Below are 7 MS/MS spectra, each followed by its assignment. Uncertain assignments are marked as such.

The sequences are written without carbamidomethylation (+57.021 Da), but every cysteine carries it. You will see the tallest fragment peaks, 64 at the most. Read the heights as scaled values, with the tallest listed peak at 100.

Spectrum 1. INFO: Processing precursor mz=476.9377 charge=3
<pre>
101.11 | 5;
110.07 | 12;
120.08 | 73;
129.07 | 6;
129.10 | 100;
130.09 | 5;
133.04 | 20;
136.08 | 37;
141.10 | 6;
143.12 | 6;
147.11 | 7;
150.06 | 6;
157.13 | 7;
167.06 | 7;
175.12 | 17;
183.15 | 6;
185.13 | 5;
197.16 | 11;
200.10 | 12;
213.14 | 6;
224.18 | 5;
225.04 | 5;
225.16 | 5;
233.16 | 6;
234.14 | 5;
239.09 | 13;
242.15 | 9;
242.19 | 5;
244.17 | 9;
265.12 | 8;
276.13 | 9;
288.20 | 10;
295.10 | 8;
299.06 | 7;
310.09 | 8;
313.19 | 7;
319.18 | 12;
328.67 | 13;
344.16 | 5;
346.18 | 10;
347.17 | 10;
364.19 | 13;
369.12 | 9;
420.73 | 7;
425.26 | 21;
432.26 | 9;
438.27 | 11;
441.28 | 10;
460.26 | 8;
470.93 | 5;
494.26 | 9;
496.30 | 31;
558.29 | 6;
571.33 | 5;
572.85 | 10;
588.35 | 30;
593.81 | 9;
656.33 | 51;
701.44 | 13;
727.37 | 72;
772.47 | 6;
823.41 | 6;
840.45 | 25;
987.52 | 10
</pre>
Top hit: KLAGAFLACAHLR at M+1
Estimated probability: 99%
Could also be: none
Calculated monoisotopic mass: 1426.7867 Da; Intensity explained: 62%; Organism: Homo sapiens; Residues whose order the peaks leave open: K1-L2, G4-A5
Annotated peaks:
  175.12 y1
  288.20 y2
  425.26 y3
  213.14 y3^2
  496.30 y4
  656.33 y5
  328.67 y5^2
  727.37 y6
  364.19 y6^2
  840.45 y7
  420.73 y7^2
  987.52 y8
  494.26 y8^2
  558.29 y10^2
  593.81 y11^2
  242.19 b2
  441.28 b5
  588.35 b6
  701.44 b7
  772.47 b8
  224.18 b2-H2O
  225.16 b2-NH3
  571.33 b6-NH3
  101.11 a1
  470.93 p-NH3^3
  129.07 internal AG
  157.13 internal LA-CO
  185.13 internal LA
  200.10 internal AGA
  242.15 internal LAG
  276.13 internal GAF
  313.19 internal LAGA
  347.17 internal AGAF
  110.07 imm(H)
  120.08 imm(F)
  133.04 imm(C(cam))

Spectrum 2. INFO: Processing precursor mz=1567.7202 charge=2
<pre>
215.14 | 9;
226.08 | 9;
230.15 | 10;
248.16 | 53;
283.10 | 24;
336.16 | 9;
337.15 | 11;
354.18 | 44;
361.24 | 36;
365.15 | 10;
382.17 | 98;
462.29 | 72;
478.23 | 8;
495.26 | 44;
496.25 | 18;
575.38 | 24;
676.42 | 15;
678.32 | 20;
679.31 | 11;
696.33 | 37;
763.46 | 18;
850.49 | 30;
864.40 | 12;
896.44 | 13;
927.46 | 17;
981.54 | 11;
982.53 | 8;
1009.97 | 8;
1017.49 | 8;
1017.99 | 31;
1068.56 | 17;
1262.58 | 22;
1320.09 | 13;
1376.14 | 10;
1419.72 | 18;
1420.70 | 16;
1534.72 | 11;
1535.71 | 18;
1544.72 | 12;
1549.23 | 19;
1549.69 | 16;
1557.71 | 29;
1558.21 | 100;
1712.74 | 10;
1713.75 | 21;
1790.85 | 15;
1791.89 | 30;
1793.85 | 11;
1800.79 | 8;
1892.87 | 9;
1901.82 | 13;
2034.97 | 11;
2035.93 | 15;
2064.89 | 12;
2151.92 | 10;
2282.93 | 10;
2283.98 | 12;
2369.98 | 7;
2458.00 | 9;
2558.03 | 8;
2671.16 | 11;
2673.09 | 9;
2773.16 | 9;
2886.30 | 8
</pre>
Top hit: unknown

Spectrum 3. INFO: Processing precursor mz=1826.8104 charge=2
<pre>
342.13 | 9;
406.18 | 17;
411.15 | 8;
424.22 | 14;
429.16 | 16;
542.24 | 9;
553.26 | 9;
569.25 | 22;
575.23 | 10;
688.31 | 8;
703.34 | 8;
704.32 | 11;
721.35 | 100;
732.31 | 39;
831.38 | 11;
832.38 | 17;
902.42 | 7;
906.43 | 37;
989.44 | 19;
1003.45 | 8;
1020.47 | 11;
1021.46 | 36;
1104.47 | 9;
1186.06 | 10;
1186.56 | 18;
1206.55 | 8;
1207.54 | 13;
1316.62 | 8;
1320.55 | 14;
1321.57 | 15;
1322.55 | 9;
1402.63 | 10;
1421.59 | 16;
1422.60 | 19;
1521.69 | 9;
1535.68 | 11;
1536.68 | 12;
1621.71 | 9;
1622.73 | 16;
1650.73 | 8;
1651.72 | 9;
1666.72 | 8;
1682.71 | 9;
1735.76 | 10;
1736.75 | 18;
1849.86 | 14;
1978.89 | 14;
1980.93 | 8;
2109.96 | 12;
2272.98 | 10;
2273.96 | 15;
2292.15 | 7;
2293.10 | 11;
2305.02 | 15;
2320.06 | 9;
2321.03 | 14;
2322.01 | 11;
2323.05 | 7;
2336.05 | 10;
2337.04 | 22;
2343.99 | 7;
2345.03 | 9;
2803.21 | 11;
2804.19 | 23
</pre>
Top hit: no confident match

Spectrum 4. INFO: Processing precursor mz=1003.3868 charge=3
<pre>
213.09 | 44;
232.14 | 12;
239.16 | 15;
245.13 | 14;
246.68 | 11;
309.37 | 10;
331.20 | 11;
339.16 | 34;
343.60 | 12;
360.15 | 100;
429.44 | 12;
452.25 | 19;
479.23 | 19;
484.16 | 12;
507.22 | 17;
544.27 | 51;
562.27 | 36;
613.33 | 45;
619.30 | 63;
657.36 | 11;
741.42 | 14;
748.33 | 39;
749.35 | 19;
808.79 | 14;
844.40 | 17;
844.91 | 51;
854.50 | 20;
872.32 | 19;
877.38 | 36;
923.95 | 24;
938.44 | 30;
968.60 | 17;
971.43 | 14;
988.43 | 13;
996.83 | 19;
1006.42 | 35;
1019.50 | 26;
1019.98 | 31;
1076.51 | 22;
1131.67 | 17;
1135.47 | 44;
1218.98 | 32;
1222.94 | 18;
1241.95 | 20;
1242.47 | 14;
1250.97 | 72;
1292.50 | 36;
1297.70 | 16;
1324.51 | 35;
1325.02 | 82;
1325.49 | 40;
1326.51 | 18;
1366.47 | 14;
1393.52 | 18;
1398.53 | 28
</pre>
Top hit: none found

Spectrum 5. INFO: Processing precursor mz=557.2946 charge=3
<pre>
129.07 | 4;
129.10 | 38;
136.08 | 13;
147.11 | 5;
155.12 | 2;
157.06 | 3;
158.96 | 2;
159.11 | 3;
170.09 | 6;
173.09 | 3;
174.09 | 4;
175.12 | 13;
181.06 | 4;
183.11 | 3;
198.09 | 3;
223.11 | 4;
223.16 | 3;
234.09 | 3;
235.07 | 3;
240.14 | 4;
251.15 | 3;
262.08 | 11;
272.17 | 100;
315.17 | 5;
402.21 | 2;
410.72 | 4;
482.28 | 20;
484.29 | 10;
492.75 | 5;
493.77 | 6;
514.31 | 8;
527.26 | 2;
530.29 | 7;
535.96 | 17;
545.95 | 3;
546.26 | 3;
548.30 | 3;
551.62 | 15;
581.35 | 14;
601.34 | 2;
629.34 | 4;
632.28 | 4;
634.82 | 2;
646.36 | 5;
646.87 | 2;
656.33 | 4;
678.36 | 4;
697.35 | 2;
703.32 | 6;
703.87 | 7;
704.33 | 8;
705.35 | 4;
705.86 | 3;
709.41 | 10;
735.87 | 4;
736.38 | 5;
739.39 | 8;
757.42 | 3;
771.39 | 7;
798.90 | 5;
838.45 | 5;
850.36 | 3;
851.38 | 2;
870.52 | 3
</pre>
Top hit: KADM[+15.9949]LEKEQVGHIR
Estimated probability: 99%
Could also be: none
Calculated monoisotopic mass: 1668.8617 Da; Intensity explained: 35%; Organism: Homo sapiens; Residues whose order the peaks leave open: M4-L5, G11-I13
Annotated peaks:
  175.12 y1
  482.28 y4
  581.35 y5
  709.41 y6
  838.45 y7
  548.30 y9^2
  678.36 y11^2
  735.87 y12^2
  771.39 y13^2
  315.17 b3
  704.33 b6
  410.72 y7-H2O^2
  646.36 y11-CH4SO^2
  703.87 y12-CH4SO^2
  739.39 y13-CH4SO^2
  183.11 b2-NH3
  535.96 p-CH4SO^3
  551.62 p-NH3^3
  646.87 y11-CH4SO^2 isotope
  705.35 b6 isotope
  736.38 y12^2 isotope

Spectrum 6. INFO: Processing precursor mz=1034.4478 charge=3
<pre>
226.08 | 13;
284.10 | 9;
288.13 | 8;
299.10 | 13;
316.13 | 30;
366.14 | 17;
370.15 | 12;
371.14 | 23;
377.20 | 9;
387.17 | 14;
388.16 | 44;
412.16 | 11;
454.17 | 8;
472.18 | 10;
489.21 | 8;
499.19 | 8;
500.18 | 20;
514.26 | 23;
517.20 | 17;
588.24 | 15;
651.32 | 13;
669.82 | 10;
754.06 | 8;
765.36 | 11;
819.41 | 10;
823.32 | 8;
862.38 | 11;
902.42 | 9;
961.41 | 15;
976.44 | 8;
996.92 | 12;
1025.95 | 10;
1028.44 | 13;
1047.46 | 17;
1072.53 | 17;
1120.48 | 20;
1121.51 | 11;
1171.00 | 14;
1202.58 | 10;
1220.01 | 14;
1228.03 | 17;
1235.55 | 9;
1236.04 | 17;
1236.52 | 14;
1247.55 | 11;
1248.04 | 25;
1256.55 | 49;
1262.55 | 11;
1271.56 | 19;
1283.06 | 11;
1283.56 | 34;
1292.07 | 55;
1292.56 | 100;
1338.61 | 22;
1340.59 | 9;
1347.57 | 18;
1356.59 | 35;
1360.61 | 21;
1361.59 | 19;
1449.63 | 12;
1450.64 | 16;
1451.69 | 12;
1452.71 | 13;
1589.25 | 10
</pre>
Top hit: unidentified

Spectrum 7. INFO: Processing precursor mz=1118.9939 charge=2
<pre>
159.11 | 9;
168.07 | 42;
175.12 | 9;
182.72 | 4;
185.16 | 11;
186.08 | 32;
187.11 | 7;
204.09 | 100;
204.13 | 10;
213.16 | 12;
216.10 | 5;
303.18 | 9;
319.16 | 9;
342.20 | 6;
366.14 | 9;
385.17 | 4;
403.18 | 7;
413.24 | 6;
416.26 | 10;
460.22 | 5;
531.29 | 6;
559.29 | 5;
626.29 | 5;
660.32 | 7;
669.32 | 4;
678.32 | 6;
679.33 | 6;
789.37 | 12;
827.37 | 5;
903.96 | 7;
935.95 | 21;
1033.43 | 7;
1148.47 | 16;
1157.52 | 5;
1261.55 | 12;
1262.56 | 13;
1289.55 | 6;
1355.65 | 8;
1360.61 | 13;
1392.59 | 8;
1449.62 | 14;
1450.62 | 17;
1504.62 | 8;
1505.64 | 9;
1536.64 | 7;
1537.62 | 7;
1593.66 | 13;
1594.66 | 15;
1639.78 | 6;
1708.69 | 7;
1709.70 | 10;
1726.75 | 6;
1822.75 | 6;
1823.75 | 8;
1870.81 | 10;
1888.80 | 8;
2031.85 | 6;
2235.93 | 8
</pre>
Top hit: not identified

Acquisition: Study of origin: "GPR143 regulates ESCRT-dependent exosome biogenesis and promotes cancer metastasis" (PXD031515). The sample analysed here came from Homo sapiens. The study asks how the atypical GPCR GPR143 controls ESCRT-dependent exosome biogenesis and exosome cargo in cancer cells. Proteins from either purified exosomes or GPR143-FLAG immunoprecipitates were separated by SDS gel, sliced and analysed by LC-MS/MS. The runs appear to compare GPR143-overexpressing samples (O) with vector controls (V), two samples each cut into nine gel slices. Measured on Q Exactive.